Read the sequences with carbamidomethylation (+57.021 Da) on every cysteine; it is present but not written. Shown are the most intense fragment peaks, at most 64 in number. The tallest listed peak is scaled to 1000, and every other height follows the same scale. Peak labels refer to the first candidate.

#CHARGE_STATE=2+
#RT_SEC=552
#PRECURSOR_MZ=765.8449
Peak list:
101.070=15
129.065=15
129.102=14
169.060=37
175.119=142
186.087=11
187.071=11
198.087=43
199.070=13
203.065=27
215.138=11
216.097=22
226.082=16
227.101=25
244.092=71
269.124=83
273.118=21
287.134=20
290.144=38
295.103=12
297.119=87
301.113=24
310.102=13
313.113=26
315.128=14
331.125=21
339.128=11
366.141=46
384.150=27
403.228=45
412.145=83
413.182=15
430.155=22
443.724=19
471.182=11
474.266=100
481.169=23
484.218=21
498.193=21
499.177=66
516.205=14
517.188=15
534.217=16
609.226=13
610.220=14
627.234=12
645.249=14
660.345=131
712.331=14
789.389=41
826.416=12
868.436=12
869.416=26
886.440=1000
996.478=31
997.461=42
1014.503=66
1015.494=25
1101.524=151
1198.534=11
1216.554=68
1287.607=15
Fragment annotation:
175.119 → y1
290.144 → y2
403.228 → y3
474.266 → y4
660.345 → y5
789.389 → y6
886.440 → y7
443.724 → y7++
1014.503 → y8
1101.524 → y9
1216.554 → y10
1287.607 → y11
187.071 → b2
244.092 → b3
315.128 → b4
430.155 → b5
517.188 → b6
645.249 → b7
273.118 → y2-NH3
868.436 → y7-H2O
869.416 → y7-NH3
996.478 → y8-H2O
997.461 → y8-NH3
1198.534 → y10-H2O
169.060 → b2-H2O
226.082 → b3-H2O
297.119 → b4-H2O
412.145 → b5-H2O
499.177 → b6-H2O
627.234 → b7-H2O
216.097 → a3
287.134 → a4
129.065 → internal GA
186.087 → internal GGA
203.065 → internal DS
227.101 → internal PE
301.113 → internal GGAD
313.113 → internal DSQ-H2O
331.125 → internal DSQ
413.182 → internal PEW
484.218 → internal PEWA
712.331 → internal PEWALD
101.070 → Q immonium
Candidate: EGGADSQPEWALDR
Confidence: 0.99
PTMs: none | Calculated monoisotopic mass: 1529.6746 Da | Matched intensity: 86% | Order taken from the database: E1-G2

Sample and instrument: The digestion used trypsin. Spectra from Orbitrap Fusion Lumos.